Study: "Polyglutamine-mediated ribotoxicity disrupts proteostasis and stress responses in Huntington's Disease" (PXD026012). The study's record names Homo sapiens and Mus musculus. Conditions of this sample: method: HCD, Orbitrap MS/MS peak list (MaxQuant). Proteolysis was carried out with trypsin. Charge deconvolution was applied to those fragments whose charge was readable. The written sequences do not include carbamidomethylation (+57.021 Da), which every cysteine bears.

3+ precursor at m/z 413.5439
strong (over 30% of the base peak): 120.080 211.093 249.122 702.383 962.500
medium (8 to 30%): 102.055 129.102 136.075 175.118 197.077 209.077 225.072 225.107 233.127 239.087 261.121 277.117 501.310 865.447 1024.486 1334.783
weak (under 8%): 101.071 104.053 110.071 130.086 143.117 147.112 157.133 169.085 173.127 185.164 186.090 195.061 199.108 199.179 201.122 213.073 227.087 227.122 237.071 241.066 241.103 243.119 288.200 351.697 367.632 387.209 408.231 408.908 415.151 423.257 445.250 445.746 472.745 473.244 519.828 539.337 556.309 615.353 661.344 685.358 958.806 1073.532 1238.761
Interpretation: FEPYSNPTKR
Assignment confidence: 0.99
Other contenders: -
Modifications: none
Chemical formula: C56H83N15O17
Monoisotopic mass: 1237.6091 Da
Mass error: +0.6 ppm
Explained intensity: 55%
Bonds covered: 6 of 9
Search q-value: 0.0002
Protein's organism: Mus musculus
Stretches of unproven order: F1-E2, P7-K9
Matched peaks: E immonium (102.055); F immonium (120.080); Y immonium (136.075); y1 (175.118); internal PT (199.108); internal PY-28 (233.127); a2 (249.122); internal PY (261.121); b2 (277.117); y6^2 (351.697); y8-18^2 (472.745); y8-17^2 (473.244); y4 (501.310); y5 (615.353); y6-17 (685.358); y6 (702.383); y7 (865.447); y8 (962.500); y9-18 (1073.532)